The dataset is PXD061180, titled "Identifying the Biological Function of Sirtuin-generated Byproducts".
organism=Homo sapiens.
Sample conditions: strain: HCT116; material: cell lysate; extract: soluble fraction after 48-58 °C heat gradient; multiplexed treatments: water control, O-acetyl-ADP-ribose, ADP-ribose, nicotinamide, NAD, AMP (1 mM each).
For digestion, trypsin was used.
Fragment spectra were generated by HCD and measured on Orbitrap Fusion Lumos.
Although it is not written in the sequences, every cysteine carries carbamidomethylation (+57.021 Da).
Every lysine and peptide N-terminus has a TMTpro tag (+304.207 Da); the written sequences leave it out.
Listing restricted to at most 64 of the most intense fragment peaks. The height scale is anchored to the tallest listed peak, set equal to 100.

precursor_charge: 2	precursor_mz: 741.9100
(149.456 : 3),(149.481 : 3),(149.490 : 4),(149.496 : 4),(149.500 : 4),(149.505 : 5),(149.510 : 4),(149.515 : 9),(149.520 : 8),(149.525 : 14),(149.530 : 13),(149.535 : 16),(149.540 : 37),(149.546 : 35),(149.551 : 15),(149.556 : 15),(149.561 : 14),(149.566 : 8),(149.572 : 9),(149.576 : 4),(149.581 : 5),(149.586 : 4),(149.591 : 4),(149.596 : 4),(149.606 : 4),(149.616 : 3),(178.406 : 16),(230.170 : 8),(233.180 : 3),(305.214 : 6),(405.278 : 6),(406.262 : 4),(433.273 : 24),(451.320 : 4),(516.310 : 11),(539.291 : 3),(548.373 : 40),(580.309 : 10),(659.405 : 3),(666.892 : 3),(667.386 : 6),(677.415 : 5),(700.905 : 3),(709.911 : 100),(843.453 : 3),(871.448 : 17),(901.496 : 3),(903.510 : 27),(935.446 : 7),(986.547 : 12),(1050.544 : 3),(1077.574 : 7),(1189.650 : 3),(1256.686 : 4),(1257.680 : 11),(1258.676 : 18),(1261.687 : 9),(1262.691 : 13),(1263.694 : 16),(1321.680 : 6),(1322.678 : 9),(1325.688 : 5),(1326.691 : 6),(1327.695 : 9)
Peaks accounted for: {"cleaved tag": 305.214, "a1": 405.278, "b1": 433.273, "y1": 451.320, "b2-CH4SO": 516.310, "y2": 548.373, "b2": 580.309, "y3-H2O": 659.405, "y3": 677.415, "parent-CH4SO++": 709.911, "b5-CH4SO": 871.448, "y5": 903.510, "b5": 935.446, "y6-CH4SO": 986.547, "y6": 1050.544}
Rank 1: QM[Oxidation]PEEPK (0.99)
Modifications: oxidation on M2 | Formula: C52[13C]14H109N11[15N]4O20S | Calculated mass: 1481.8045 Da | Matched intensity: 40% | Bonds covered: 5 of 6 | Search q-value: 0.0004 | Protein match: SEC23-interacting protein (SEC23IP, Q9Y6Y8) | Location: 624-630 | Species: Homo sapiens | Precursor neutral mass: 1481.805 Da | Residues the ladder does not order: P3-E4